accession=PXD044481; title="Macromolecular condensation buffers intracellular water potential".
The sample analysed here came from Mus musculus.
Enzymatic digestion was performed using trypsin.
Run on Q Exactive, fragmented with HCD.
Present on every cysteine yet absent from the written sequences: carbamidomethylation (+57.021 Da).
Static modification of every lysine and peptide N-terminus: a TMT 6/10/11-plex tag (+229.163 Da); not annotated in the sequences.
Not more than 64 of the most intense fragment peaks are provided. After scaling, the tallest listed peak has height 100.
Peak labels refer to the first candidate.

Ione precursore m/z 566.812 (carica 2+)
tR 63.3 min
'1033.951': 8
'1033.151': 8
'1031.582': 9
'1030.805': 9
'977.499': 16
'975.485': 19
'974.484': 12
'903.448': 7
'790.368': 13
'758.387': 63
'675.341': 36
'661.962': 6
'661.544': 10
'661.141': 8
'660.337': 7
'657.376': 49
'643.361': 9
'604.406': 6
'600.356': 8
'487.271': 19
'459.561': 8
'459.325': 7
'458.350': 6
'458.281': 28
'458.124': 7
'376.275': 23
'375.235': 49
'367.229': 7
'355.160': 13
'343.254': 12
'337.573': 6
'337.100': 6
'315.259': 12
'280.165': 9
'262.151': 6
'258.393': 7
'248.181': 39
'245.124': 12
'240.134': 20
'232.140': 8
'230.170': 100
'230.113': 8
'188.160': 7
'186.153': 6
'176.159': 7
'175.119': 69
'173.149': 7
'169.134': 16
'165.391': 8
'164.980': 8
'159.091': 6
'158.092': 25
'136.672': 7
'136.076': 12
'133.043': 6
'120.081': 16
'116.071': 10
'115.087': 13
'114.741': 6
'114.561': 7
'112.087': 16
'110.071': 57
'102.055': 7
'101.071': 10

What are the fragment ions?
230.170 = intact tag, 175.119 = y1, 758.387 = b6, 375.235 = y3, 675.341 = y7, 458.281 = b2, 158.092 = y1-NH3, 112.087 = immonium R-NH3, 790.368 = y8, 315.259 = a1, 343.254 = b1, 245.124 = y2-NH3, 643.361 = b5, 262.151 = y2

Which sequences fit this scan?
LDAGGDLSR
Match probability: 99%
Next best: none

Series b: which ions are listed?
b1, b2, b5 and b6.

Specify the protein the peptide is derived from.
Kazal-type serine protease inhibitor domain-containing protein 1 (Kazald1, Q8BJ66), residues 117 to 125.

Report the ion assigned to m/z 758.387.
Peak m/z 758.387 -> b6: the first 6 residues (LDAGGD), charge 1+.

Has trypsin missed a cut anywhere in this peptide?
Missed cleavages: none.